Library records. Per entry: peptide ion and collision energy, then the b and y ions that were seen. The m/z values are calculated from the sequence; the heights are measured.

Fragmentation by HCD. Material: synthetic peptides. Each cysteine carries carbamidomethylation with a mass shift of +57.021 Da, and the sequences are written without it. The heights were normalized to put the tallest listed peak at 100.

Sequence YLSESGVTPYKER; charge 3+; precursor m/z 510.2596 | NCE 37
175.1190 [27] = y1
277.1547 [10] = b2
304.1616 [6] = y2
346.6899 [19] = y5 2+
364.1867 [1] = b3
397.2138 [13] = y6 2+
432.2565 [9] = y3
475.2587 [6] = y8 2+
518.7747 [12] = y9 2+
583.2960 [3] = y10 2+
595.3198 [13] = y4
626.8120 [9] = y11 2+
683.3541 [2] = y12 2+
692.3726 [100] = y5
793.4203 [52] = y6
892.4887 [9] = y7
949.5101 [20] = y8
1036.5422 [34] = y9
1165.5848 [2] = y10
1252.6168 [2] = y11

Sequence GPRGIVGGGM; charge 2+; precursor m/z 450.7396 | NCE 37
150.0583 [100] = y1
155.0815 [3] = b2
207.0798 [50] = y2
264.1013 [6] = y3
311.1826 [11] = b3
321.1227 [4] = y4
368.2041 [10] = b4
420.1911 [1] = y5
481.2881 [22] = b5
580.3566 [23] = b6
637.3780 [22] = b7
694.3995 [32] = b8
746.3978 [1] = y8
751.4210 [39] = b9

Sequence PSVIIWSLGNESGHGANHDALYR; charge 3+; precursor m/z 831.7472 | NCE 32
175.1190 [63] = y1
185.0921 [54] = b2
284.1605 [100] = b3
397.2445 [76] = b4
510.3286 [12] = b5
522.3035 [31] = y4
577.2785 [15] = y10 2+
637.3304 [10] = y5
649.3052 [10] = y12 2+
770.8480 [11] = y14 2+
774.3893 [21] = y6
799.3588 [36] = y15 2+
855.9008 [23] = y16 2+
888.4323 [20] = y7
899.4168 [53] = y17 2+
959.4694 [12] = y8
992.4564 [78] = y18 2+
1016.4908 [34] = y9
1048.9985 [50] = y19 2+
1105.5405 [27] = y20 2+
1210.5712 [14] = y11

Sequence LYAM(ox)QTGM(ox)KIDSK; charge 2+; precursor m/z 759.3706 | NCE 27
147.1128 [7] = y1
234.1448 [100] = y2
277.1547 [40] = b2
348.1918 [26] = b3
349.1718 [36] = y3
462.2558 [6] = y4
495.2272 [6] = b4
585.7783 [35] = y10 2+
621.2969 [94] = y11 2+
702.8285 [40] = y12 2+
794.4077 [21] = y7
895.4553 [31] = y8
1023.5139 [22] = y9
1169.5693 [8] = b10
1170.5493 [11] = y10
1241.5864 [9] = y11
1284.5963 [56] = b11
1371.6283 [7] = b12

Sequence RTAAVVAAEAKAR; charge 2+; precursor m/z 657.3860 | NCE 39
175.1190 [100] = y1
246.1561 [14] = y2
258.1561 [7] = b2
299.6872 [2] = b6 2+
329.1932 [3] = b3
335.2057 [9] = b7 2+
370.7243 [5] = b8 2+
374.2510 [6] = y3
400.2303 [7] = b4
445.2881 [45] = y4
499.2987 [10] = b5
570.3302 [15] = b12 2+
574.3307 [5] = y5
598.3671 [14] = b6
645.3679 [11] = y6
669.4042 [17] = b7
716.4050 [26] = y7
740.4413 [17] = b8
815.4734 [33] = y8
869.4839 [51] = b9
914.5418 [20] = y9
940.5211 [27] = b10
985.5789 [14] = y10
1056.6160 [27] = y11
1068.6160 [15] = b11
1139.6531 [15] = b12
1157.6637 [40] = y12

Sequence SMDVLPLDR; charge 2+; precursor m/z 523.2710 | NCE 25
175.1190 [5] = y1
219.0798 [28] = b2
250.6450 [1] = y4 2+
290.1459 [1] = y2
307.1870 [1] = y5 2+
334.1067 [50] = b3
356.7213 [1] = y6 2+
403.2299 [1] = y3
414.2347 [1] = y7 2+
433.1751 [28] = b4
479.7549 [2] = y8 2+
500.2827 [100] = y4
546.2592 [11] = b5
613.3668 [53] = y5
643.3120 [1] = b6
712.4352 [20] = y6
756.3961 [1] = b7
827.4622 [71] = y7
958.5026 [1] = y8

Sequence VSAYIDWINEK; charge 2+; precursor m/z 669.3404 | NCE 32
147.1128 [8] = y1
187.1077 [37] = b2
258.1448 [29] = b3
276.1554 [9] = y2
345.1845 [1] = y5 2+
390.1983 [67] = y3
421.2082 [11] = b4
459.2400 [1] = y7 2+
503.2824 [33] = y4
534.2922 [2] = b5
540.7717 [2] = y8 2+
576.2902 [1] = y9 2+
689.3617 [58] = y5
804.3887 [100] = y6
835.3985 [1] = b7
917.4727 [78] = y7
1062.5255 [1] = b9
1080.5360 [45] = y8
1151.5731 [38] = y9
1238.6052 [33] = y10

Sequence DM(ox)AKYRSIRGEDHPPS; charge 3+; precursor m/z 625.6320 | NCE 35
106.0499 [2] = y1
203.1026 [49] = y2
263.0696 [1] = b2
300.1554 [100] = y3
334.1067 [1] = b3
437.2143 [1] = y4
491.2448 [1] = b8 2+
504.2489 [1] = y9 2+
662.3273 [5] = b11 2+
707.3471 [1] = y12 2+
719.8408 [35] = b12 2+
781.3661 [1] = b6
788.3702 [30] = b13 2+
806.9131 [1] = y14 2+
836.8967 [1] = b14 2+

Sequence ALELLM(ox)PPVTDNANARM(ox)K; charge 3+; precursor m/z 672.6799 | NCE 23
147.1128 [1] = y1
185.1284 [12] = b2
314.1711 [12] = b3
410.7083 [1] = y7 2+
427.2551 [12] = b4
518.7457 [1] = y9 2+
540.3392 [8] = b5
568.2798 [4] = y10 2+
616.8062 [4] = y11 2+
665.3326 [100] = y12 2+
687.3746 [9] = b6
738.8503 [45] = y13 2+
795.3923 [34] = y14 2+
820.4094 [2] = y7
851.9344 [22] = y15 2+
916.4557 [22] = y16 2+
1329.6580 [2] = y12

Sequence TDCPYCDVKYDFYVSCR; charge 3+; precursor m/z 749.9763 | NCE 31
175.1190 [6] = y1
217.0819 [22] = b2
261.1287 [7] = y4 2+
335.1496 [3] = y2
377.1125 [21] = b3
422.1816 [23] = y3
521.2501 [27] = y4
619.2872 [10] = y9 2+
637.2286 [1] = b5
668.8214 [9] = y10 2+
684.3134 [24] = y5
726.3348 [5] = y11 2+
806.3502 [24] = y12 2+
831.3818 [23] = y6
887.8818 [25] = y13 2+
936.4082 [100] = y14 2+
946.4088 [22] = y7
1011.3547 [1] = b8
1016.4235 [26] = y15 2+
1073.9370 [5] = y16 2+
1109.4720 [32] = y8
1237.5670 [16] = y9
1336.6354 [6] = y10
1451.6624 [5] = y11
1611.6930 [3] = y12